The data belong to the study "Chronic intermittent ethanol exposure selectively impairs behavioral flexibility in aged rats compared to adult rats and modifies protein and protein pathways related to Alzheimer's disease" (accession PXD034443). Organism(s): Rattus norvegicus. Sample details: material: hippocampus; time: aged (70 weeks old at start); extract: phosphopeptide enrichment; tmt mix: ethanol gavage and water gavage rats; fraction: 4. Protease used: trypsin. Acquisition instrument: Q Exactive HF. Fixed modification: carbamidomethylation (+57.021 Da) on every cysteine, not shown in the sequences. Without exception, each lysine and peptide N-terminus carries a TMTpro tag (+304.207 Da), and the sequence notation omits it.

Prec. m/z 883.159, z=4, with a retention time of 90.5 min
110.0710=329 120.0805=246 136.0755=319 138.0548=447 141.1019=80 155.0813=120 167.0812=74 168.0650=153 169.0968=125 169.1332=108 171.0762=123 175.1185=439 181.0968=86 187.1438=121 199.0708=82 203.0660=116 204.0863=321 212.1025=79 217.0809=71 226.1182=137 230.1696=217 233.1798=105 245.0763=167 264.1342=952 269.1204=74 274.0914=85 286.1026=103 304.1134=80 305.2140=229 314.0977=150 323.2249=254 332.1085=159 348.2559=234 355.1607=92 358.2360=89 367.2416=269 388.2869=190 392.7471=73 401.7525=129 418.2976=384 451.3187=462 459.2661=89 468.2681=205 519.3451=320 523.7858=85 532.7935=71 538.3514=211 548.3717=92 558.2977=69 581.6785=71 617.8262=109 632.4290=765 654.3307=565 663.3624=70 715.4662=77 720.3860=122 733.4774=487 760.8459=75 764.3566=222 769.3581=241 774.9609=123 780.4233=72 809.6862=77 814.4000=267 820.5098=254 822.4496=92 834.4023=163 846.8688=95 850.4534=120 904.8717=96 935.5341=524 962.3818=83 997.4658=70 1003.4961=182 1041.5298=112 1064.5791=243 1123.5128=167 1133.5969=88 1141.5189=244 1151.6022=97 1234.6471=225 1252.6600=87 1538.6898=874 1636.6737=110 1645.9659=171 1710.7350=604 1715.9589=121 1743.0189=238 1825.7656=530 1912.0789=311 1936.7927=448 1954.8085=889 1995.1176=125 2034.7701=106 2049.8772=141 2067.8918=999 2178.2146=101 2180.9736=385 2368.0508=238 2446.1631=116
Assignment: LTLTSDESTLIEDGNGRS[Phospho]DGSLDDGEGVHR - 0.65 / LTLTSDESTLIEDGNGRSDGS[Phospho]LDDGEGVHR - 0.20 / LTLTSDEST[Phospho]LIEDGNGRSDGSLDDGEGVHR - 0.05
These differ only in where the modification sits.
Observed mass: 3528.607 Da
Peak assignments under the best match: immonium H 110.0710, y1 175.1185, internal TSD-18 286.1026, internal TSD 304.1134, cleaved tag 305.2140, internal SDE-18 314.0977, internal SDE 332.1085, b1 418.2976, y4 468.2681, b2 519.3451, b3 632.4290, y6 654.3307, b4-18 715.4662, b4 733.4774, y7 769.3581, b5 820.5098, b6 935.5341, y9 997.4658, b7 1064.5791, y11-18 1123.5128, b8-18 1133.5969, y11 1141.5189, b8 1151.6022, b9-18 1234.6471, b9 1252.6600, y15-98 1538.6898, y15 1636.6737, y19-17 2034.7701